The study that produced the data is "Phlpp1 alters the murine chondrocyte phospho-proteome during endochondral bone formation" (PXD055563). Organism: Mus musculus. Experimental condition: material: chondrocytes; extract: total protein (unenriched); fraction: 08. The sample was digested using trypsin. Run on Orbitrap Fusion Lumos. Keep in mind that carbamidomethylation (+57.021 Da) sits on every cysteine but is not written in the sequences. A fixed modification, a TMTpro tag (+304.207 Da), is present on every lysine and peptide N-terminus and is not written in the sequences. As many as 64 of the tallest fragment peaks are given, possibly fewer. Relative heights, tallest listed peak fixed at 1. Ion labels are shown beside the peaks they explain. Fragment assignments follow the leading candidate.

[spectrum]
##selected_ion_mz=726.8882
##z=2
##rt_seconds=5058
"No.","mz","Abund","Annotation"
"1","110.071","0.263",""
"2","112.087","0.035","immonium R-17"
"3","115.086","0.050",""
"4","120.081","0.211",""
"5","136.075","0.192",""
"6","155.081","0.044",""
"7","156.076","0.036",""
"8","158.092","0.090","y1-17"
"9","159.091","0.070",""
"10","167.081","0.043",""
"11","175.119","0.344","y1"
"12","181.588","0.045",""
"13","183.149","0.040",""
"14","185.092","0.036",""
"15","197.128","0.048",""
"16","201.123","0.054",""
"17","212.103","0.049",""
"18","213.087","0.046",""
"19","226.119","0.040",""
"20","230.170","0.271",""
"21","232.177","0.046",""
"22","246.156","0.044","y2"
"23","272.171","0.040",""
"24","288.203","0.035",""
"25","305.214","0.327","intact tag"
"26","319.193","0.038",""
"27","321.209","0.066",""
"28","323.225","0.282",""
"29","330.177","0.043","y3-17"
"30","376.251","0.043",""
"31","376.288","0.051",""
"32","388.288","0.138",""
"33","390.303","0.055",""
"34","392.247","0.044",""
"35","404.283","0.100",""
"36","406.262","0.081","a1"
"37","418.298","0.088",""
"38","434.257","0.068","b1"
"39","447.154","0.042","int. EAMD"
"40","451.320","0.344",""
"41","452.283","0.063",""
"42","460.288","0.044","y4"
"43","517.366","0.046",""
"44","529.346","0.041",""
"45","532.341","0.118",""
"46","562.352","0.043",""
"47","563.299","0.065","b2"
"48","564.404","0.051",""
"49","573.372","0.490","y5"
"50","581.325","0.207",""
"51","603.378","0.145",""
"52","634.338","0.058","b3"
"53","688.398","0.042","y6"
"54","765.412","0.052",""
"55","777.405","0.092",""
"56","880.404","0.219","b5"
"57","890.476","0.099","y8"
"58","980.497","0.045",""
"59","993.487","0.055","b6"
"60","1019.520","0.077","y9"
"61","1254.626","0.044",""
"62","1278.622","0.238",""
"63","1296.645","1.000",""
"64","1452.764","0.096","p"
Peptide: EEAMDILTAR, probability 0.99
PTMs: only the fixed ones
Molecular formula: C55[13C]7H106N14[15N]2O21S
Calculated mass: 1451.7615 Da
Precursor mass error: +0.3 ppm
Cleavages seen: 8 of 9
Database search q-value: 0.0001
Source protein: SPATS2-like protein (Spats2l, Q91WJ7)
Taxon: Mus musculus
Observed mass: 1451.762 Da